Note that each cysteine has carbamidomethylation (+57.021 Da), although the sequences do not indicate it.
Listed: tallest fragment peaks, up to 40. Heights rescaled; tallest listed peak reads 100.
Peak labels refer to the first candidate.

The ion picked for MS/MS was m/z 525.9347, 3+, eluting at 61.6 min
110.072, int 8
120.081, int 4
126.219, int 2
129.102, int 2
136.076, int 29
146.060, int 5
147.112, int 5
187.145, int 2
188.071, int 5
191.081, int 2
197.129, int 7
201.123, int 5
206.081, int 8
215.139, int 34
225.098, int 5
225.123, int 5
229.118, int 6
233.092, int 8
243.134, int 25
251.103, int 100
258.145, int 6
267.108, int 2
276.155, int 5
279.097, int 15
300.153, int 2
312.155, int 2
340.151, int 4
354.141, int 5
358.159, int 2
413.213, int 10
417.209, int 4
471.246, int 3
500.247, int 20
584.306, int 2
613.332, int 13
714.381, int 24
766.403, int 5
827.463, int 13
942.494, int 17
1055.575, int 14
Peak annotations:
* 110.072 = immonium H
* 129.102 = y1-H2O
* 136.076 = immonium Y
* 147.112 = y1
* 187.145 = internal LT-CO
* 197.129 = internal LT-H2O
* 201.123 = internal LS
* 215.139 = internal LT
* 225.098 = internal SH
* 225.123 = internal LE-H2O
* 229.118 = internal LD
* 243.134 = internal LE
* 251.103 = a2
* 258.145 = y2-H2O
* 267.108 = internal HE
* 276.155 = y2
* 279.097 = b2
* 340.151 = internal ELD-H2O
* 354.141 = internal SHE
* 358.159 = internal ELD
* 413.213 = y3
* 471.246 = internal LELD
* 500.247 = y4
* 584.306 = y10-NH3++
* 613.332 = y5
* 714.381 = y6
* 827.463 = y7
* 942.494 = y8
* 1055.575 = y9
Peptide: DYLELDLTLSHEK
Estimated confidence: confident
Lower-ranked matches: -
Modified residues: none
Monoisotopic mass: 1574.7828 Da
Precursor mass error: -0.3 ppm
Explained intensity: 89%
Bond coverage: 10 of 12
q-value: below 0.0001
Observed mass: 1574.782 Da

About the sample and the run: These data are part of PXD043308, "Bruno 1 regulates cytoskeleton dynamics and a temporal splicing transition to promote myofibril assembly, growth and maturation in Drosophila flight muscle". Origin (species): Drosophila melanogaster. Experimental condition: material: flight muscle. Proteolytic enzyme: trypsin. MS2 spectra: HCD, acquired on Q Exactive HF.